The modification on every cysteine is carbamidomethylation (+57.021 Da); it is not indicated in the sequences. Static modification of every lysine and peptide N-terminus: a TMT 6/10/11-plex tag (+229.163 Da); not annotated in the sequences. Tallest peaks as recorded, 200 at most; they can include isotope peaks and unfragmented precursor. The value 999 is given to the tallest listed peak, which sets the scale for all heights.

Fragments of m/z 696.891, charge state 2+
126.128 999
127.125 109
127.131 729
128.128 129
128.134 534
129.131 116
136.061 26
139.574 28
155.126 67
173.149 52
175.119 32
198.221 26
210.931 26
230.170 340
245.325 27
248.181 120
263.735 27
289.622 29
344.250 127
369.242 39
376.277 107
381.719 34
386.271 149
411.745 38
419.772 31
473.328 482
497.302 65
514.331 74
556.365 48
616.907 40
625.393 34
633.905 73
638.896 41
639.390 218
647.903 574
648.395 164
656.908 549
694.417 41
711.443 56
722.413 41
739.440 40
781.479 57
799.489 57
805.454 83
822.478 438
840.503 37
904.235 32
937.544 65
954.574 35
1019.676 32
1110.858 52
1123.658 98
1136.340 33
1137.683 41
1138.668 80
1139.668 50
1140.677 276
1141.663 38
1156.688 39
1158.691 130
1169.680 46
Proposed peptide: RQPQT[+79.9663]PK
Posterior probability: 0.99
Formula: C52[13C]8H104N15[15N]2O18P
Monoisotopic mass: 1391.7692 Da
Backbone bonds with an ion: 5 of 6
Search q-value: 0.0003
Protein match: Proliferation marker protein Ki-67 (MKI67, P46013)
Residues: 2422-2428
Organism: Homo sapiens
Observed mass: 1391.767 Da
Residues the ladder does not order: P3-Q4
Fragment annotation: 376.28 = y1, 473.33 = y2, 386.27 = b1, 514.33 = b2, 739.44 = b4, 556.37 = y3-H3PO4, 781.48 = y5-H3PO4, 497.30 = b2-NH3, 722.41 = b4-NH3, 822.48 = b5-H3PO4, 411.75 = b5-H3PO4²⁺, 711.44 = a4, 647.90 = p-H3PO4²⁺, 230.17 = intact tag, 126.13 = reporter ion, 127.13 = reporter ion, 127.13 = reporter ion, 128.13 = reporter ion, 128.13 = reporter ion, 129.13 = reporter ion

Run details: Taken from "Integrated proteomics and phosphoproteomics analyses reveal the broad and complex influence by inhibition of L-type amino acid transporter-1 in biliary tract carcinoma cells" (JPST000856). Organism of origin: Homo sapiens. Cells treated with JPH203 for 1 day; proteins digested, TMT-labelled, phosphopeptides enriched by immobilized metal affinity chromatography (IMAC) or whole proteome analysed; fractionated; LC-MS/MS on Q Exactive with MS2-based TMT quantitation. Sample conditions: strain: HuCCT1; material: biliary tract cancer cells; extract: IMAC phosphopeptide enrichment. Protein cleavage by trypsin. Analysis was carried out on Q Exactive.